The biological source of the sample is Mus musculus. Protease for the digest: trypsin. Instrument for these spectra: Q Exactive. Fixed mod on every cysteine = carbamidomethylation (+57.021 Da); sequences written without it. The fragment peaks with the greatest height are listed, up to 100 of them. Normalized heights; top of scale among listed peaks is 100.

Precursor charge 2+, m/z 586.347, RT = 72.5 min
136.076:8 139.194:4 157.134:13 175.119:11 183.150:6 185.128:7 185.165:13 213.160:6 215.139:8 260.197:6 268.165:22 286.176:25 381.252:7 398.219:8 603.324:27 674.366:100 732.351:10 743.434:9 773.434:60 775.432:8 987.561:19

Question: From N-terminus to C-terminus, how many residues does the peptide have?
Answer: Residue count: 11.

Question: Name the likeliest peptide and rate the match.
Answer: ALTLVAMSPLR
Confidence: 99%

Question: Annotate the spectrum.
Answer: y1 = 175.119 | y5 = 603.324 | y6 = 674.366 | y7 = 773.434 | y9 = 987.561 | b2 = 185.128 | b3 = 286.176 | b3-H2O = 268.165 | b4-H2O = 381.252 | a2 = 157.134 | LV-CO internal = 185.165 | LV internal = 213.160 | LT internal = 215.139

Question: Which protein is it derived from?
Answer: Cullin-associated NEDD8-dissociated protein 2 (Cand2, Q6ZQ73), residues 632 to 642.